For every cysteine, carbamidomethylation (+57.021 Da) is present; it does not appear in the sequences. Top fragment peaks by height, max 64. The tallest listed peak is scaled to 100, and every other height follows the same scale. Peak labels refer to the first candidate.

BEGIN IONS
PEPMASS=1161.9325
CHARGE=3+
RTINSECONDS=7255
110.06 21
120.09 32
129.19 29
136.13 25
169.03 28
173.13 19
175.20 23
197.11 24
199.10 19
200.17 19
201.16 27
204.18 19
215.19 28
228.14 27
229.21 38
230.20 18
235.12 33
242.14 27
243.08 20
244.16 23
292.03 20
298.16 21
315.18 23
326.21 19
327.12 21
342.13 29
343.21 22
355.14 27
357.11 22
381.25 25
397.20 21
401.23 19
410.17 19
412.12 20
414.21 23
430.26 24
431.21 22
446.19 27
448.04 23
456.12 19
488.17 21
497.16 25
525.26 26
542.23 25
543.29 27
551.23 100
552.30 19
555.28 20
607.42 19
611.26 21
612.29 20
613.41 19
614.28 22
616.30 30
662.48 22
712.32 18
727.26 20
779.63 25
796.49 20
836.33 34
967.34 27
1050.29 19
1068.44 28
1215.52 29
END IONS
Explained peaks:
  110.06 imm. H
  120.09 imm. F
  204.18 y2
  229.21 b2
  342.13 b3
  543.29 b5
  551.23 y5
  552.30 y5 iso1
  727.26 b7
  836.33 y8
  967.34 y9
  1068.44 y10
  1215.52 y11
Peptide candidates:
#1 LDLSNIADTEEDRDTLLQLLFTMGVEPHIGK: 90%
Modified residues: none; Elemental formula: C152H247N39O52S; Monoisotopic mass: 3482.7603 Da; Matched intensity: 27%; Backbone bonds with an ion: 10 of 30; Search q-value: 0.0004; Precursor neutral mass: 3482.776 Da

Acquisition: Derived from Salmonella phage SPN3US. Digestion: trypsin. The instrument was Orbitrap Fusion Lumos. Fragment tolerance: 0.5 m/z.